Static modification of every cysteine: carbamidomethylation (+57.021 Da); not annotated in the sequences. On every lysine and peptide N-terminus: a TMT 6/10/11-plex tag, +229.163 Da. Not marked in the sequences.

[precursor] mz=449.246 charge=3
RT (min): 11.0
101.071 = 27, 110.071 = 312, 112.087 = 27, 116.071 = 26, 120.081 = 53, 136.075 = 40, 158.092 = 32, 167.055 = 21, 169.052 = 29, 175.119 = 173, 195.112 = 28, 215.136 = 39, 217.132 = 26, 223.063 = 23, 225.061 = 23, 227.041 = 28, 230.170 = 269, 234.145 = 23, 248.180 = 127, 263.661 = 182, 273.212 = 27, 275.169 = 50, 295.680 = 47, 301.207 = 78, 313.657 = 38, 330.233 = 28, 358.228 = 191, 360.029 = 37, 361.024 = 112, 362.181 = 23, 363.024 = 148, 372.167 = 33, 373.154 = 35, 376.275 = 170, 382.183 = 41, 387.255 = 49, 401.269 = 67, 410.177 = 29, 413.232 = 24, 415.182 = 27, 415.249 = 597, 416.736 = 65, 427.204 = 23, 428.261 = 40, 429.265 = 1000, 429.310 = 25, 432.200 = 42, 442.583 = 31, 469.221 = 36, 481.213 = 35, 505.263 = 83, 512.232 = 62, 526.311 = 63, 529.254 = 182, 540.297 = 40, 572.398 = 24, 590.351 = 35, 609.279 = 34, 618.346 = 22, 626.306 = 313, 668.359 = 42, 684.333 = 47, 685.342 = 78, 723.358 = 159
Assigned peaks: 101.07 is Q immonium, 112.09 is R-17 immonium, 158.09 is y1-17, 175.12 is y1, 195.11 is internal PP, 230.17 is cleaved tag, 313.66 is y5^2, 330.23 is a1, 358.23 is b1, 362.18 is y6^2, 401.27 is a2, 429.27 is b2, 432.20 is y3, 512.23 is y4-17, 526.31 is b3, 529.25 is y4, 609.28 is y5-17, 626.31 is y5, 723.36 is y6
Candidate sequences:
1. QAPPPPPPCR, probability 0.99
Mods: only the fixed ones
Chemical formula: C57[13C]4H97N16[15N]O15S
Calculated mass: 1344.7175 Da
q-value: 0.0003
Protein: Actin nucleation-promoting factor WASL (WASL, E1BTH9)
Species: Gallus gallus
Observed mass: 1344.716 Da
Order not fixed by the main ion series: P8-C9

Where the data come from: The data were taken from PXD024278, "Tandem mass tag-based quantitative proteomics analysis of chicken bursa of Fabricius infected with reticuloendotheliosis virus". Biological source: Gallus gallus. The sample: strain: specific-pathogen-free chicken; material: bursa of Fabricius; fraction: 5. Peptides were generated by digestion with trypsin. The instrument was Q Exactive Plus, and the fragmentation method was HCD.